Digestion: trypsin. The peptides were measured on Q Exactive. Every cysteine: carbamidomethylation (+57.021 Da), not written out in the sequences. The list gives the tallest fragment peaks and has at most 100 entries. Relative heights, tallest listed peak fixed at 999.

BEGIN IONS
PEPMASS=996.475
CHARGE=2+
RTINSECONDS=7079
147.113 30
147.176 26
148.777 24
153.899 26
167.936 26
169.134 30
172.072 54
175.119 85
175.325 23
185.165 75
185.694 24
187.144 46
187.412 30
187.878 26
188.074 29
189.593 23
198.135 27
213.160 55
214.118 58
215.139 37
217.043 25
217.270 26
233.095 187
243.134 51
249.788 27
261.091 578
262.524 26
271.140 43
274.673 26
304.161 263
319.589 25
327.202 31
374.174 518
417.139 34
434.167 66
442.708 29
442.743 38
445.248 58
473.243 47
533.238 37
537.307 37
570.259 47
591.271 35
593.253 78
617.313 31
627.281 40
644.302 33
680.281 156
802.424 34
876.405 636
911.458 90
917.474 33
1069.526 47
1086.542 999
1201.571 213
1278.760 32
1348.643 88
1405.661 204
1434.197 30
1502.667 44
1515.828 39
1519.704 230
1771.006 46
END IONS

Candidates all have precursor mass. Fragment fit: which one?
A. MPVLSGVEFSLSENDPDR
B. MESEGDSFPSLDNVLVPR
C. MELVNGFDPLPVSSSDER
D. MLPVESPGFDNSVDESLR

Choice C, MELVNGFDPLPVSSSDER. The b and y ions that match come to 1 for A, 2 for B, 14 for C and 2 for D.

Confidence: very high, 99%
Matched peaks:
int(NG): 172.07
y1+: 175.12
int(LV-CO): 185.17
int(LV): 213.16
int(VN): 214.12
int(EL-CO): 215.14
a2+: 233.10
int(EL): 243.13
b2+: 261.09
int(VNG): 271.14
y2+: 304.16
int(LVN): 327.20
b3+: 374.17
int(NGFD): 434.17
a4+: 445.25
b4+: 473.24
b5-NH3+: 570.26
y5+: 593.25
b6-NH3+: 627.28
b6+: 644.30
y6+: 680.28
y8+: 876.41
y10+: 1086.54
y11+: 1201.57
y12+: 1348.64
y13+: 1405.66
y14-NH3+: 1502.67
y14+: 1519.70